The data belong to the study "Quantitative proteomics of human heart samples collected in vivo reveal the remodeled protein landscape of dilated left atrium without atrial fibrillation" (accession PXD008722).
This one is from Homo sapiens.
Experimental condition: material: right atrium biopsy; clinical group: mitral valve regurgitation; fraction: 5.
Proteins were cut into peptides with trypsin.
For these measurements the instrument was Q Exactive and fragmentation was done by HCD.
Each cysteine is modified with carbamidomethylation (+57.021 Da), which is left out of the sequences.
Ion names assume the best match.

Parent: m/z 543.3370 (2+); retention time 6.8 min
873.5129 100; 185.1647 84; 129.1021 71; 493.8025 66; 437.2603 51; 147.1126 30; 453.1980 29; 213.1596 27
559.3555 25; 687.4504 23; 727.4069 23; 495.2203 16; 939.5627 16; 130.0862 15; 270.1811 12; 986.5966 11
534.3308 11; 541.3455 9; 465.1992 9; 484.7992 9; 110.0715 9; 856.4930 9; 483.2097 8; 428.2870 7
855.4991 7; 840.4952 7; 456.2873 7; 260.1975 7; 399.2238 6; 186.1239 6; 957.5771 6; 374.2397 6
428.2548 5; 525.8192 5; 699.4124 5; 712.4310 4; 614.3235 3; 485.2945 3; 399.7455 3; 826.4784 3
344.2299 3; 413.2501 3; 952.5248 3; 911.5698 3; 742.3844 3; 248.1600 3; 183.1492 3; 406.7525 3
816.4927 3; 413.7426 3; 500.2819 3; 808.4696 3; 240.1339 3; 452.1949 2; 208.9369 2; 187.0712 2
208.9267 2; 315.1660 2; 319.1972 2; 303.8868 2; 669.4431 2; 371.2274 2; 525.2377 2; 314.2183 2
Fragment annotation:
mz,ion
147.11,y1
260.20,y2
374.24,y3
559.36,y5
687.45,y6
344.23,y6 2+
816.49,y7
873.51,y8
437.26,y8 2+
986.60,y9
493.80,y9 2+
213.16,b2
270.18,b3
399.22,b4
712.43,b7
826.48,b8
413.74,b8 2+
939.56,b9
129.10,y1-H2O
130.09,y1-NH3
399.75,y7-H2O 2+
855.50,y8-H2O
856.49,y8-NH3
428.25,y8-H2O 2+
484.80,y9-H2O 2+
485.29,y9-NH3 2+
808.47,b8-H2O
185.16,a2
371.23,a4
911.57,a9
534.33,p-H2O 2+
186.12,KG internal
187.07,GE internal
314.22,KGK internal
315.17,GEK internal
413.25,GKNI internal
Leading candidate: VLGEKGKNIK
How sure: 0.99
Not ruled out: none
PTMs: none | Chemical formula: C48H88N14O14 | Intensity explained: 78% | Protein's organism: Homo sapiens | Observed mass: 1084.659 Da | Order taken from the database: G6-K7